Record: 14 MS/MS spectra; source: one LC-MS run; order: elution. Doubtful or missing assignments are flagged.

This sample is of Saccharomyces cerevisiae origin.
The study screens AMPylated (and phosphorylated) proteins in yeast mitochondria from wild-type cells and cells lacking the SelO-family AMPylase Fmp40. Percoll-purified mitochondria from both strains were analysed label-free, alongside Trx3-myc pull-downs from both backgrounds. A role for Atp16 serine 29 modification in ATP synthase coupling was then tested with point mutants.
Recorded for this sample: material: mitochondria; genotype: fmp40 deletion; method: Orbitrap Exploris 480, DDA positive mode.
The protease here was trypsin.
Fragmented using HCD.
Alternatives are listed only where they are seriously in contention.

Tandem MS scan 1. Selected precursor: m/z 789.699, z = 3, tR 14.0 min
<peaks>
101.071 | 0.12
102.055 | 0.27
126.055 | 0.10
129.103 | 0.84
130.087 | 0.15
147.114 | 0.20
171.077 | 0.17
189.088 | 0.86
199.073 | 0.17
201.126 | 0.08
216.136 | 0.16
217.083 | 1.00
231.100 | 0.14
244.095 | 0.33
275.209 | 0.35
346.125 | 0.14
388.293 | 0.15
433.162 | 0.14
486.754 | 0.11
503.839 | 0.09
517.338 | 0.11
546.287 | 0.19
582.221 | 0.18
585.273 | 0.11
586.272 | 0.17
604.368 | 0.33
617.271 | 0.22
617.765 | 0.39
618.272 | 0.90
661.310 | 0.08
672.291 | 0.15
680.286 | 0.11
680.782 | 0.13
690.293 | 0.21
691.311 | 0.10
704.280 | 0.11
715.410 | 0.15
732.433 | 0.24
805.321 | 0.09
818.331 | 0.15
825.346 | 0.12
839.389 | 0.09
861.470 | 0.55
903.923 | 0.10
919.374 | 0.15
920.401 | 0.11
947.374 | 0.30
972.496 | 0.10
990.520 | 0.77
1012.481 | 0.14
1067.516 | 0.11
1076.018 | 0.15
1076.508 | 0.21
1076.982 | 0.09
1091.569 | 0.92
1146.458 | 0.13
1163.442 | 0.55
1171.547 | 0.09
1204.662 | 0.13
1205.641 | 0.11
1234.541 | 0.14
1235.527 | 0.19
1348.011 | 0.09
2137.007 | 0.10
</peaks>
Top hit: SEESKEN(+0.98)NEDLTEEQSEIKK - 0.70; SEESKENN(+0.98)EDLTEEQSEIKK - 0.25
Too few site-determining ions to place the modification firmly.
Matched peaks (best match):
217.083 → b2
1091.569 → y9
189.088 → a2
129.103 → y1-18
990.520 → y8
1163.442 → b10
861.470 → y7
275.209 → y2
244.095 → internal-NE
604.368 → y5
102.055 → imm E
732.433 → y6
690.293 → b6
147.114 → y1
546.287 → y9^2+
582.221 → b10^2+
199.073 → b2-18
216.136 → internal-SK
388.293 → y3
715.410 → y6-17
130.087 → y1-17
919.374 → b8
1076.018 → y18^2+
818.331 → b14^2+
672.291 → b6-18
346.125 → b3
433.162 → b4
231.100 → internal-TE
1204.662 → y10
680.782 → b12-17^2+
101.071 → imm Q
486.754 → y8-18^2+
680.286 → b12-18^2+
517.338 → y4
972.496 → y8-18
903.923 → y15^2+
805.321 → b7
839.389 → y14^2+

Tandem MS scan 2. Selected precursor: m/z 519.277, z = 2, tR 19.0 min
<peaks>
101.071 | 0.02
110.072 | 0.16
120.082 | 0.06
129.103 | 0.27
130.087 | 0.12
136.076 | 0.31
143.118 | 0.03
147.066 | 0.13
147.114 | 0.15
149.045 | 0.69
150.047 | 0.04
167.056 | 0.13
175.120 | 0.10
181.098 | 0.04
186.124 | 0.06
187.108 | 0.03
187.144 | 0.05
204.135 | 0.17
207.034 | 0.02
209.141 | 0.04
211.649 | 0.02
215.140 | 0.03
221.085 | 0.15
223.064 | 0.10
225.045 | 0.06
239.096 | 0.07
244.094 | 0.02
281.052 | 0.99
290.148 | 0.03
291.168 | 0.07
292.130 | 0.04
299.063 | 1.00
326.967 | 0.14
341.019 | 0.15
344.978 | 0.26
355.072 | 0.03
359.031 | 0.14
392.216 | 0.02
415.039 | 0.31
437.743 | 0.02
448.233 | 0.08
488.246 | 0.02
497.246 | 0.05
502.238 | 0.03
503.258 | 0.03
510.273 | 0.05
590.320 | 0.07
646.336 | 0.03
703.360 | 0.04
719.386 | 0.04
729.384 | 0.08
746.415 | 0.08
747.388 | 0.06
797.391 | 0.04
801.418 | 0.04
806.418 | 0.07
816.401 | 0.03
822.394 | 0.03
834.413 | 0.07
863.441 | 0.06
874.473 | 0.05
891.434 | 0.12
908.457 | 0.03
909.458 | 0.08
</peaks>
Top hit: YQRPTTSGK - 0.99
Matched peaks:
136.076 → imm Y
129.103 → y1-18
204.135 → y2
147.114 → y1
891.434 → b8
130.087 → y1-17
448.233 → b3
746.415 → y7
729.384 → y7-17
834.413 → b7
291.168 → y3
806.418 → a7
590.320 → y6
863.441 → a8
186.124 → y2-18
747.388 → b6
510.273 → prec-18^2+
874.473 → y8
292.130 → b2
719.386 → a6
646.336 → b5
816.401 → b7-18
187.108 → y2-17
437.743 → y8^2+
392.216 → y4
101.071 → imm Q

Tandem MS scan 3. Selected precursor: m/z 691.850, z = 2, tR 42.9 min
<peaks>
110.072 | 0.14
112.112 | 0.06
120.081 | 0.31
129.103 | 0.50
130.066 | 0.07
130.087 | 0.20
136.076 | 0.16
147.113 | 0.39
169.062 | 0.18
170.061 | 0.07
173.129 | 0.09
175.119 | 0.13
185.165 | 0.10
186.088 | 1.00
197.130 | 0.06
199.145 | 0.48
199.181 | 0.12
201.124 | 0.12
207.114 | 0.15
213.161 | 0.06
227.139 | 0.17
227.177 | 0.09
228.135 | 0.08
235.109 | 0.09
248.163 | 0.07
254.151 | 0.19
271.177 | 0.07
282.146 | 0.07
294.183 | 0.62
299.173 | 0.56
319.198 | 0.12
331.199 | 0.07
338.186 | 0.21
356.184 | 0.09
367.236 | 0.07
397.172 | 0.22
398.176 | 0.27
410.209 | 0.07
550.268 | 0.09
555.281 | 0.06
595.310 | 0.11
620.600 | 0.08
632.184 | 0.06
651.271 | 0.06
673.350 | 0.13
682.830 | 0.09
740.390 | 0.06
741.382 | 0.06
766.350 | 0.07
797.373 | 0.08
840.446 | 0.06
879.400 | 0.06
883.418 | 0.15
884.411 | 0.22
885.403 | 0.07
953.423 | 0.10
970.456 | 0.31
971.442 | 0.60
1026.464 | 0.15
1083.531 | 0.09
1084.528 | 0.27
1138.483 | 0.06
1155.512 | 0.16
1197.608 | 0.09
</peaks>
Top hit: ANLLSSSN(+0.98)FEATK - 0.95
Matched peaks:
186.088 → b2
971.442 → y9
299.173 → b3
129.103 → y1-18
147.113 → y1
120.081 → imm F
1084.528 → y10
884.411 → y8
130.087 → y1-17
169.062 → b2-17
673.350 → b7
199.181 → internal-LL-28
201.124 → internal-LS
319.198 → y3
595.310 → y5
953.423 → y9-18
1197.608 → y11
173.129 → internal-LS-28
682.830 → prec-18^2+
227.177 → internal-LL
797.373 → y7
228.135 → internal-NL
271.177 → a3
248.163 → y2
282.146 → b3-17

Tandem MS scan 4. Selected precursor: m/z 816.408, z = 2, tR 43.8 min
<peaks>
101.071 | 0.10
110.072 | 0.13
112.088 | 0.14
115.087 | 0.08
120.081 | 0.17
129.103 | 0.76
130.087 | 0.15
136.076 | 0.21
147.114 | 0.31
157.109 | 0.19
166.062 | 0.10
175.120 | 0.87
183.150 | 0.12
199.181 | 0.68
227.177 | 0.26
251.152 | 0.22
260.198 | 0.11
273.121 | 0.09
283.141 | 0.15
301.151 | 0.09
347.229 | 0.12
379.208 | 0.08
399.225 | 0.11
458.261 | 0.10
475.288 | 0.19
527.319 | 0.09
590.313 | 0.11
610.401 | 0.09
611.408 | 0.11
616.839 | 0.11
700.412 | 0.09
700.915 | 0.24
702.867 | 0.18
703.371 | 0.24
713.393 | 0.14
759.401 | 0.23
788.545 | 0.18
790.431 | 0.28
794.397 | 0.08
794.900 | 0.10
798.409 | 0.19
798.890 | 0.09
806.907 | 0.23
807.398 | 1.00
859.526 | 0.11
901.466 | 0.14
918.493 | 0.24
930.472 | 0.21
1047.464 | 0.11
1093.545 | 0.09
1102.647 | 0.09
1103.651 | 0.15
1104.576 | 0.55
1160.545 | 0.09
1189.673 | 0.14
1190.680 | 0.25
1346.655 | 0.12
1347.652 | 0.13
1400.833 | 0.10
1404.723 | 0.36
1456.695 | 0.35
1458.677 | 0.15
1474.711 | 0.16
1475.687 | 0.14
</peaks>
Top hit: RQSVISQMYTFDR picked at isotope +1 - 0.99
Matched peaks:
807.398 → prec-17^2+
175.120 → y1
1456.695 → b12
806.907 → prec-18^2+
930.472 → b8
136.076 → imm Y
157.109 → y1-18
120.081 → imm F
1474.711 → y12
112.088 → imm R-17
1347.652 → y11 iso1
1346.655 → y11
1047.464 → y8
101.071 → imm Q
1093.545 → b9
1160.545 → y9
273.121 → y2-17

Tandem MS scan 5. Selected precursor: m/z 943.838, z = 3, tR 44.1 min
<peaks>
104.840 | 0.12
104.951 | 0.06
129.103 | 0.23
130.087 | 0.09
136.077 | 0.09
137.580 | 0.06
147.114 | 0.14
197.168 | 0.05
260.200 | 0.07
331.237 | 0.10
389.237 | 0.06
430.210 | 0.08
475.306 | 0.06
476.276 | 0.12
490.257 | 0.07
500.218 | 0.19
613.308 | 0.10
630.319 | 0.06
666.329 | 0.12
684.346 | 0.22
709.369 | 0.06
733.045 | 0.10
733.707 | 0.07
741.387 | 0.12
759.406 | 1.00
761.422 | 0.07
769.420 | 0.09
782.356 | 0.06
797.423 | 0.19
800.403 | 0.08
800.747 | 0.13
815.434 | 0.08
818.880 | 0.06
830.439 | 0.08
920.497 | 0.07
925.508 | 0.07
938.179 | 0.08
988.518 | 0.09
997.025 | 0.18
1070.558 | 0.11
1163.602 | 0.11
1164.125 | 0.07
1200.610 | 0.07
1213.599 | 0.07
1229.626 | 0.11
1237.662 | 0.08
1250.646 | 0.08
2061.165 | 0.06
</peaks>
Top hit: KINFSVFPGHQGGPHNHTIGAMAVALK picked at isotope +1 - 0.60
Matched peaks:
129.103 → y1-18
997.025 → y20^2+
147.114 → y1
1163.602 → y23^2+
1070.558 → y21^2+
331.237 → y3
130.087 → y1-17
988.518 → y20-17^2+
1237.662 → b11-18
260.200 → y2

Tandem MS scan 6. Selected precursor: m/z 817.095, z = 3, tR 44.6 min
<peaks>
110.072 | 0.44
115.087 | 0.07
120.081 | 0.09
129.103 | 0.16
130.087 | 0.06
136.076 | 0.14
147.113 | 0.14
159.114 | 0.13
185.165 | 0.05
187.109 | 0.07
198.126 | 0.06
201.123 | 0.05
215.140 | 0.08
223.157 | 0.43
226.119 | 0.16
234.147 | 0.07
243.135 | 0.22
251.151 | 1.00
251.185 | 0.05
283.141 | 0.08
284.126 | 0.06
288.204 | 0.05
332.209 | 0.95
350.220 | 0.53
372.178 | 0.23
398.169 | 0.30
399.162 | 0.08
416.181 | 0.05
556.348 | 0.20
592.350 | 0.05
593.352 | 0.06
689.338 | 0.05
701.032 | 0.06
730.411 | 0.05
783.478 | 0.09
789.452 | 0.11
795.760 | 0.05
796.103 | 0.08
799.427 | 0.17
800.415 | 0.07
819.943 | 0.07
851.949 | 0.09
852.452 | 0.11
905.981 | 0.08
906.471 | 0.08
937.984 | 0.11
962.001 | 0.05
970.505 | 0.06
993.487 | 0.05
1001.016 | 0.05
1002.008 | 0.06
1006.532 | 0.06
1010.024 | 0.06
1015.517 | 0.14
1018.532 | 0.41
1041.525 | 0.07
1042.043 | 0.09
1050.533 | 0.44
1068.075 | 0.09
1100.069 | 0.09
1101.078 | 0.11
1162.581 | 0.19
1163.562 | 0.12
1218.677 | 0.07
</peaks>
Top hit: HLVPQGN(+0.98)GYSLYIRPTM(+15.99)IGTSK - 0.85
Matched peaks:
251.151 → b2
332.209 → b3-18
350.220 → b3
110.072 → imm H
1050.533 → y19^2+
223.157 → a2
1018.532 → y19-64^2+
398.169 → internal-PQGN(+0.98)
226.119 → internal-PQ
129.103 → y1-18
147.113 → y1
136.076 → imm Y
937.984 → y17^2+
852.452 → y15^2+ iso1
1100.069 → y20^2+
851.949 → y15^2+
905.981 → y17-64^2+
283.141 → internal-PQG
234.147 → y2
800.415 → b14^2+
1041.525 → y19-18^2+
1002.008 → y18^2+
198.126 → internal-PQ-28
1006.532 → y9
130.087 → y1-17
795.760 → prec-64^3+
993.487 → y18-17^2+
201.123 → internal-SL

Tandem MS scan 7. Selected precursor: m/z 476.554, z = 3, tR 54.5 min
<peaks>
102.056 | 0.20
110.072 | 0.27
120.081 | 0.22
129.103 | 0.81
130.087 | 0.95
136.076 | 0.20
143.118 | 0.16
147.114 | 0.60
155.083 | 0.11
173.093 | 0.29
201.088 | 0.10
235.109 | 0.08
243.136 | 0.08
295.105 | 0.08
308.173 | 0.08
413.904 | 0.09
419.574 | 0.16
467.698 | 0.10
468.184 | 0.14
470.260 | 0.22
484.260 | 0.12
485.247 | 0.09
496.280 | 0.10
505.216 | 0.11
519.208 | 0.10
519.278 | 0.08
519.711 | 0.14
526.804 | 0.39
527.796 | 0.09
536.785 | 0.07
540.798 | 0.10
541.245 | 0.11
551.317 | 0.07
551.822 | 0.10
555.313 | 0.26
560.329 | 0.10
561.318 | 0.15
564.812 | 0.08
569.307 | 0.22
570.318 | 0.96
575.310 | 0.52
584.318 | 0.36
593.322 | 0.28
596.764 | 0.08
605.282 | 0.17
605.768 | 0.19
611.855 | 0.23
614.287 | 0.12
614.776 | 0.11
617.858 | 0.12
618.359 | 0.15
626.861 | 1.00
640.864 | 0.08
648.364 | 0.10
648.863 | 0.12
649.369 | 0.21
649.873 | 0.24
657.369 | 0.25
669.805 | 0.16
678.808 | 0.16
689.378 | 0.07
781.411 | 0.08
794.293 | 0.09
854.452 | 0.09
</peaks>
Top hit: unassigned

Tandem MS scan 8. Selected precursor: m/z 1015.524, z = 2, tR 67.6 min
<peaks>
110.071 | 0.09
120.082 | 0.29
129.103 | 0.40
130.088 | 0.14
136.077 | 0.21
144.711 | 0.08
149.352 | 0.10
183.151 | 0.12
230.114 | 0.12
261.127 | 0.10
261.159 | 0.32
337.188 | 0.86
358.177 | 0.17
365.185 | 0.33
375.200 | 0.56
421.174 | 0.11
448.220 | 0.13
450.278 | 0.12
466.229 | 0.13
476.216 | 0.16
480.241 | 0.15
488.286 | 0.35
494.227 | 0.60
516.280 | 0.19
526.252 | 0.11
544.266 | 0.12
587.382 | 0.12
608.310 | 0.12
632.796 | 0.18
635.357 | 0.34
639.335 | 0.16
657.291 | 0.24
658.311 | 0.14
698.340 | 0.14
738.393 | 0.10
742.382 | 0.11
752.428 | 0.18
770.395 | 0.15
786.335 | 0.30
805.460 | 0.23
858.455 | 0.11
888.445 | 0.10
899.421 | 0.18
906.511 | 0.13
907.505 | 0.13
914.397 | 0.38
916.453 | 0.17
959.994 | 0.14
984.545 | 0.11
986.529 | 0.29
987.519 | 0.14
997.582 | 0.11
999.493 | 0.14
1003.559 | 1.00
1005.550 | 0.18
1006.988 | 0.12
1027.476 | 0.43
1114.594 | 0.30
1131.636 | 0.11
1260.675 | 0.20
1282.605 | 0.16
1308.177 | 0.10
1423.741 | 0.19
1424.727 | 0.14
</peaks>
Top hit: LPN(-17.03)GLEYEQPTGLFINNK - 0.65
Matched peaks:
1003.559 → y9
337.188 → a4
494.227 → internal-PN(-17.03)GLE
375.200 → y3
1027.476 → b9
129.103 → y1-18
488.286 → y4
635.357 → y5
365.185 → b4
261.159 → y2
1114.594 → y10-17
120.082 → imm F
986.529 → y9-17
657.291 → internal-PN(-17.03)GLEY
805.460 → y7
136.077 → imm Y
1260.675 → y11
1423.741 → y12
899.421 → b8
358.177 → y3-17
1282.605 → b12
999.493 → a9
130.088 → y1-17
906.511 → y8
1006.988 → prec-17^2+
183.151 → a2
1131.636 → y10
421.174 → internal-YEQ

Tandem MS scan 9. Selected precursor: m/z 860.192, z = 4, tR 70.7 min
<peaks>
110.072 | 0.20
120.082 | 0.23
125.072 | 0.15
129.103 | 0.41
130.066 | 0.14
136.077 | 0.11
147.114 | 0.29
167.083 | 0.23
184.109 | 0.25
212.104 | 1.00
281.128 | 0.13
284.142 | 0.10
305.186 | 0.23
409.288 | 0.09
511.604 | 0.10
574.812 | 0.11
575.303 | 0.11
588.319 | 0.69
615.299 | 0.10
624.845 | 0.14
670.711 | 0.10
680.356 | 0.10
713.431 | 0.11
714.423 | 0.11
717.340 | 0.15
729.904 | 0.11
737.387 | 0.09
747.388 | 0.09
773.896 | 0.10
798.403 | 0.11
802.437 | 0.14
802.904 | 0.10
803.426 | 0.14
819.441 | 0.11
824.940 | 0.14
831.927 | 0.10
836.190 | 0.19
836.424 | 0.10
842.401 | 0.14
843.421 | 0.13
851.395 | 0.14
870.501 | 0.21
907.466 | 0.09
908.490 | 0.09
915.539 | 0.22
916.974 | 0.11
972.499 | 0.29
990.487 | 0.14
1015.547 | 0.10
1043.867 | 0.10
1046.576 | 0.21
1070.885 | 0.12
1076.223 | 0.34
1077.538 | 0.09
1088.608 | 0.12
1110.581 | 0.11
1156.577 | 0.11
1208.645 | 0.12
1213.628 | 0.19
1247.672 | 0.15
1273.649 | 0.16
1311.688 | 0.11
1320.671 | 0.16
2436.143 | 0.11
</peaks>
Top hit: PNPSKPRPNEELVFGQTFTDHMLTIPWSAK - 0.90
Matched peaks:
212.104 → b2
588.319 → y5
129.103 → y1-18
1076.223 → y28^3+
147.114 → y1
184.109 → a2
120.082 → imm F
305.186 → y3
915.539 → y8
1046.576 → y9
110.072 → imm H
1273.649 → y22-18^2+
990.487 → y17^2+
802.437 → y7
803.426 → b14^2+
729.904 → b13^2+
916.974 → y16^2+
831.927 → b15^2+
773.896 → y13^2+
1043.867 → y27^3+
284.142 → internal-PW
615.299 → b11-17^2+
680.356 → b12^2+

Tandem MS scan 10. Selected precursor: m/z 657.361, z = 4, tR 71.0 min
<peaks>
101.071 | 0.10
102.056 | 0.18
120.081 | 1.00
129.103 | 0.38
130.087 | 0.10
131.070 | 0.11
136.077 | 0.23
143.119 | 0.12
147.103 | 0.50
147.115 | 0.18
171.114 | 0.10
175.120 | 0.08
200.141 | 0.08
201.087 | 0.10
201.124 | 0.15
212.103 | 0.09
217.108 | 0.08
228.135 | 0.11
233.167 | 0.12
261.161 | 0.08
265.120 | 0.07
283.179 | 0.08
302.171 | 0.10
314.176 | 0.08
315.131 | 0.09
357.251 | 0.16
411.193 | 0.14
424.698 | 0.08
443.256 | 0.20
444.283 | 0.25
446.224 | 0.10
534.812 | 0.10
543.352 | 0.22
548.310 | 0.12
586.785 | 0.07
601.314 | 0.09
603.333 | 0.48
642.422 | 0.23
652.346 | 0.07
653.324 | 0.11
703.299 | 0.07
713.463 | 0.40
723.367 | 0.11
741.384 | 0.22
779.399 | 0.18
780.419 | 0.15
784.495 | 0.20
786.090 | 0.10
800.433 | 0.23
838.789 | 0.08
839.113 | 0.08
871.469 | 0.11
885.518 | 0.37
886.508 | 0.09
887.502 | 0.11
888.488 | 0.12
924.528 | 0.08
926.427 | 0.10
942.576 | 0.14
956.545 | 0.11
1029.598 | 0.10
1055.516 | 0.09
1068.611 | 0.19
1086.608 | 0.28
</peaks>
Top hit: INPDDRIDILGLAELAPGKPVTMR, carrying a sodium ion in place of a proton (+21.982 Da) at an undetermined site - 0.40
Matched peaks:
603.333 → y5
885.518 → y8
800.433 → y22^3+
443.256 → y8^2+
102.056 → imm E
779.399 → b14^2+
228.135 → b2
956.545 → y9
871.469 → b16^2+
302.171 → y5^2+
200.141 → a2
175.120 → y1

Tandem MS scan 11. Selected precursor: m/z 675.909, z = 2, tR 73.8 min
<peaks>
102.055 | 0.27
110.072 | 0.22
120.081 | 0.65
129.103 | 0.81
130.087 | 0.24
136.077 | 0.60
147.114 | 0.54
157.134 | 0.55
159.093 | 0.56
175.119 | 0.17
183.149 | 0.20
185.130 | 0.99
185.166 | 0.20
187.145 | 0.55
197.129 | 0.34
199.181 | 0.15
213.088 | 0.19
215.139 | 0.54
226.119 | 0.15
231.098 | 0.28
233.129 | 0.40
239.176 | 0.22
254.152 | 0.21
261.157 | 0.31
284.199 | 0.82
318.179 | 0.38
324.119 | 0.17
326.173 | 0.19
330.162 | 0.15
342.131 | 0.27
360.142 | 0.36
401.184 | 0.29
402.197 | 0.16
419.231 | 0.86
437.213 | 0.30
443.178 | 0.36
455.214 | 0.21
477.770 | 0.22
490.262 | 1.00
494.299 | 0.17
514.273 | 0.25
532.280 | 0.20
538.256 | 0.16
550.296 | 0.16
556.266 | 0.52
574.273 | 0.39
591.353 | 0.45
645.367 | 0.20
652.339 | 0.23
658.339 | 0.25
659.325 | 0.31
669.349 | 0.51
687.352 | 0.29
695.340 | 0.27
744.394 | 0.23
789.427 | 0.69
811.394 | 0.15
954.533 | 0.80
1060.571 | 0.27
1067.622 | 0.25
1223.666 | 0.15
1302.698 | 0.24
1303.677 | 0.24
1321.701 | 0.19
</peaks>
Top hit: ALVLPISYAYIK - 0.99
Matched peaks:
185.130 → b2
284.199 → b3
129.103 → y1-18
954.533 → y8
136.077 → imm Y
157.134 → a2
147.114 → y1
695.340 → internal-PISYAY
1067.622 → y9
130.087 → y1-17
744.394 → y6
477.770 → y8^2+
532.280 → internal-PISYA
494.299 → y4

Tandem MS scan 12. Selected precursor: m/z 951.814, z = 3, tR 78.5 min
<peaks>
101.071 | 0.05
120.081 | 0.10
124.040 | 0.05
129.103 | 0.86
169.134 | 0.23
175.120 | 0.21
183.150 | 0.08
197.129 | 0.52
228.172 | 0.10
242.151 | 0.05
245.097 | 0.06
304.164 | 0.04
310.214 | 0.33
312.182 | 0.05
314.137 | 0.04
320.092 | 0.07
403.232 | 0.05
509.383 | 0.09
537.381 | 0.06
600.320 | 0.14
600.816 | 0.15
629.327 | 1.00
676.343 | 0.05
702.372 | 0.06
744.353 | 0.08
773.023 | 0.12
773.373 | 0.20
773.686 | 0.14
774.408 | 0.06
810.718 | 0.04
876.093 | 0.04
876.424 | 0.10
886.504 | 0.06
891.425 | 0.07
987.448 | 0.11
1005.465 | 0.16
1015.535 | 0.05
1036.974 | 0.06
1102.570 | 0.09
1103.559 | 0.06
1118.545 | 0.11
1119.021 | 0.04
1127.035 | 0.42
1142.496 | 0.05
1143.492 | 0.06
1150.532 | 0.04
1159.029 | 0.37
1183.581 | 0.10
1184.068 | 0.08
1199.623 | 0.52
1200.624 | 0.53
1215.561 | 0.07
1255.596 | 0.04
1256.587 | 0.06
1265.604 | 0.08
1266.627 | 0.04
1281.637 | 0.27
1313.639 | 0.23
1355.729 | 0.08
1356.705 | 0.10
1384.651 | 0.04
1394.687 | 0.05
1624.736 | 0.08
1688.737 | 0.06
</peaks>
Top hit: KVPVLPM(+15.99)VAGGSGLDEFINFDPEVER + a sodium ion in place of a proton (+21.982 Da) (site open) - 0.90
Matched peaks:
629.327 → y5
1127.035 → y21-64^2+
1159.029 → y21^2+
310.214 → internal-PVL
1281.637 → y24-64^2+
1313.639 → y24^2+
175.120 → y1
1005.465 → y8
987.448 → y18^2+
1118.545 → y9
120.081 → imm F
228.172 → b2
876.424 → y24^3+ iso1
509.383 → a5
744.353 → y6
1265.604 → y10
891.425 → y7
1215.561 → y22^2+
1036.974 → y19^2+
537.381 → b5
1256.587 → y23-17^2+
403.232 → y3
1150.532 → y21-17^2+
876.093 → y24^3+
304.164 → y2
1266.627 → b24-18^2+

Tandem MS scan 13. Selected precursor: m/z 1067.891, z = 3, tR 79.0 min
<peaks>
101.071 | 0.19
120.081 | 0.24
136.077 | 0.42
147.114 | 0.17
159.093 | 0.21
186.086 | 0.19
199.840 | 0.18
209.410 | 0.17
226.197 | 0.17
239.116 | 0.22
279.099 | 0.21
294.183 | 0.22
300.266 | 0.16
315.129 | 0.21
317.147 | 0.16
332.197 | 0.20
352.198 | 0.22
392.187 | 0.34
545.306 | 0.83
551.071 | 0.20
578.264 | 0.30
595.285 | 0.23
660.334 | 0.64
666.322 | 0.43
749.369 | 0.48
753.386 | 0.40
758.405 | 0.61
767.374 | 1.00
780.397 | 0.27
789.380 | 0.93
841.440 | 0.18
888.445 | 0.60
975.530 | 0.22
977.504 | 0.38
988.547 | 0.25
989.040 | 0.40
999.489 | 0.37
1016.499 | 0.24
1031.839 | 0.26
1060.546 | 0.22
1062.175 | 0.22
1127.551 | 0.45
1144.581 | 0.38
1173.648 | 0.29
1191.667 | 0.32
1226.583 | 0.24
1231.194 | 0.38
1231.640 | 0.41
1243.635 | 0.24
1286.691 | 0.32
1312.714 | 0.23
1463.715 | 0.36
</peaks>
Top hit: YDIWYDKEIPITTAALGGTVTIPTVEGQK with a sodium ion in place of a proton (+21.982 Da) (unlocalised) - 0.40
Matched peaks:
666.322 → y6-17
136.077 → imm Y
989.040 → y20^2+ iso1
977.504 → y9-17
1231.194 → y24^2+
392.187 → b3
578.264 → b4
1173.648 → y23^2+
780.397 → y7
988.547 → y20^2+
1226.583 → b9
1312.714 → y25^2+
159.093 → imm W
279.099 → b2
332.197 → y3
101.071 → imm Q
147.114 → y1

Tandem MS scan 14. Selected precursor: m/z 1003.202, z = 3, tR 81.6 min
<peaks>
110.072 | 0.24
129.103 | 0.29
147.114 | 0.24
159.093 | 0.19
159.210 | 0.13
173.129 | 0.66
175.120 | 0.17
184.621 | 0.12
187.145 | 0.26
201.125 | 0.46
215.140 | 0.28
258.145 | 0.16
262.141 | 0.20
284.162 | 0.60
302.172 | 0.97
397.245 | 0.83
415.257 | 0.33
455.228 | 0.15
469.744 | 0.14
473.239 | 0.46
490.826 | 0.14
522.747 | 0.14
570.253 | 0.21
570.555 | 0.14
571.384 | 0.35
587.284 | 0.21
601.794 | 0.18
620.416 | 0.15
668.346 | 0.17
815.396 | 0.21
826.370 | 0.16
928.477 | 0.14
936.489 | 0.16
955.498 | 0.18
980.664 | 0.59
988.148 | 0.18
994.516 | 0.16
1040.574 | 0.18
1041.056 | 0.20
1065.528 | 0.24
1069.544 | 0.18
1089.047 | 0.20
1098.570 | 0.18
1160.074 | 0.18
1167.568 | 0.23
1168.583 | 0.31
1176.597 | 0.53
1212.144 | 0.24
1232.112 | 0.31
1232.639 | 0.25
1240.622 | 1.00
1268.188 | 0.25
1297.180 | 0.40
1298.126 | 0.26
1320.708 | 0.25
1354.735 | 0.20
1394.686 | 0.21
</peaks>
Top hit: no confident match